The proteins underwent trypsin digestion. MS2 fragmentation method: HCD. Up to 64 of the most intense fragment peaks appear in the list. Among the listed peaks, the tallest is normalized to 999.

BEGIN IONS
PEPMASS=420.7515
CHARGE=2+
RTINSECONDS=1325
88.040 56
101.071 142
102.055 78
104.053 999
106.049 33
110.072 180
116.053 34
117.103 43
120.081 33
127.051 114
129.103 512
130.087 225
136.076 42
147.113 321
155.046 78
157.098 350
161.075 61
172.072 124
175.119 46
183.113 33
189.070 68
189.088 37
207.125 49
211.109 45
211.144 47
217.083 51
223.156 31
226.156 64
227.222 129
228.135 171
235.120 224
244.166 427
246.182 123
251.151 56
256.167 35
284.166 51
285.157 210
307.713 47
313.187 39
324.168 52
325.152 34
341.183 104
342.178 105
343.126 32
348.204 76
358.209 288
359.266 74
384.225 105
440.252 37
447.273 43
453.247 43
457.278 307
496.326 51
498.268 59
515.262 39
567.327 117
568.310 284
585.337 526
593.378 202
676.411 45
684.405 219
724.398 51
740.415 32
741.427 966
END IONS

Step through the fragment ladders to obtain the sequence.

The precursor is at m/z 420.7515, its charge is 2+, and its neutral mass is 839.488 Da.

With water plus a proton (19.018) as the starting point, the y ladder from the C-terminus reads:
y1 147.113: +128.095 = K
y2 244.166: +97.053 = P
y3 358.209: +114.043 = N
y4 457.278: +99.069 = V
y5 585.337: +128.059 = Q
y6 684.405: +99.068 = V
y7 741.427: +57.022 = G
From the final y ion to the full peptide (MH+): 99.07 = V

In the b series, reading runs from the N-terminus and begins at a proton (1.007):
b(n) 157.098: +156.091 = possibly R, or G + V
b(n) 256.167: +99.069 = V
b(n) 384.225: +128.058 = Q

The spectrum matches VGVQVNPK, whose calculated mass is 839.487 Da.

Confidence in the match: 99%
Labelled peaks: y7 = 741.427; y5 = 585.337; a2 = 129.103; y2 = 244.166; b2 = 157.098; y1 = 147.113; y4 = 457.278; y3 = 358.209; y5-NH3 = 568.310; y1-NH3 = 130.087; y6 = 684.405; int(GVQ) = 285.157; int(VQ) = 228.135; imm(Q) = 101.071; int(QVN) = 342.178; b4 = 384.225; y3-NH3 = 341.183; y2-H2O = 226.156; y7-NH3 = 724.398; y4-NH3 = 440.252; b3 = 256.167